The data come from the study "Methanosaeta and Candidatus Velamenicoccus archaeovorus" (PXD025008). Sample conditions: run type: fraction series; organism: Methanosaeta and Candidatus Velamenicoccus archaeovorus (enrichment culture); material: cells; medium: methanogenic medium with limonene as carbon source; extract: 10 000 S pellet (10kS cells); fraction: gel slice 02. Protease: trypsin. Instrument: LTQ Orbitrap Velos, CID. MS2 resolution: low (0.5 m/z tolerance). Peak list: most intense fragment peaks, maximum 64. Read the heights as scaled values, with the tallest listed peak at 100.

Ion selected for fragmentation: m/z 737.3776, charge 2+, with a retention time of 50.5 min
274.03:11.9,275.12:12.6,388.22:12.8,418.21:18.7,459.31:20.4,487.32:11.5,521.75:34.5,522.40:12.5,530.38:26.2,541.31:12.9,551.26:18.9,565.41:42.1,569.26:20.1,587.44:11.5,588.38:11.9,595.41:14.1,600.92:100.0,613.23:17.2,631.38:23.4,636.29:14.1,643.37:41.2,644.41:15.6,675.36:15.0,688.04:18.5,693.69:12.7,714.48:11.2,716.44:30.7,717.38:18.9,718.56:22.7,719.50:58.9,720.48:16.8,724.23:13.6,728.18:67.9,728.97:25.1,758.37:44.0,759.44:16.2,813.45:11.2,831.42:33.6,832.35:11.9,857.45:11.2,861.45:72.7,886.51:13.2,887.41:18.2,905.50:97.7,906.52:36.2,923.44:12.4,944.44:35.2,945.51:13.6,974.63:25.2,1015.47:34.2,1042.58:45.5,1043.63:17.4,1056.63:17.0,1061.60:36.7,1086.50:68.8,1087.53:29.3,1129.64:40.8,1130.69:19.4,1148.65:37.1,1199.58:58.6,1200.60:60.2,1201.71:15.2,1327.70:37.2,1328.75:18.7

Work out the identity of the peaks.
| m/z | ion |
|---|---|
| 275.12 | y2 +QK |
| 388.22 | y3 +I |
| 459.31 | y4 +A |
| 530.38 | y5 +A |
| 643.37 | y6 +I |
| 758.37 | y7 +D |
| 905.50 | y8 +F |
| 1042.58 | y9 +H |
| 521.75 | y9++ |
| 1129.64 | y10 +S |
| 565.41 | y10++ |
| 1200.60 | y11 +A |
| 600.92 | y11++ |
| 274.03 | b2 +SW |
| 569.26 | b5 +ASH |
| 716.44 | b6 +F |
| 831.42 | b7 +D |
| 944.44 | b8 +I |
| 1015.47 | b9 +A |
| 1086.50 | b10 +A |
| 1199.58 | b11 +I |
| 1327.70 | b12 +Q |
| 551.26 | b5-H2O |
| 541.31 | a5 |
| 728.18 | p-H2O++ |
| 644.41 | y6 isotope |
| 759.44 | y7 isotope |
| 832.35 | b7 isotope |
| 906.52 | y8 isotope |
| 945.51 | b8 isotope |
| 1043.63 | y9 isotope |
| 1087.53 | b10 isotope |
| 1130.69 | y10 isotope |
| 1201.71 | y11 isotope |
| 1328.75 | b12 isotope |

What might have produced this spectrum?
1) SWASHFDIAAIQK, probability 99%

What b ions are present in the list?
b2, b5, b6, b7, b8, b9, b10, b11 and b12.

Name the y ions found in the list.
y2, y3, y4, y5, y6, y7, y8, y9, y10 and y11.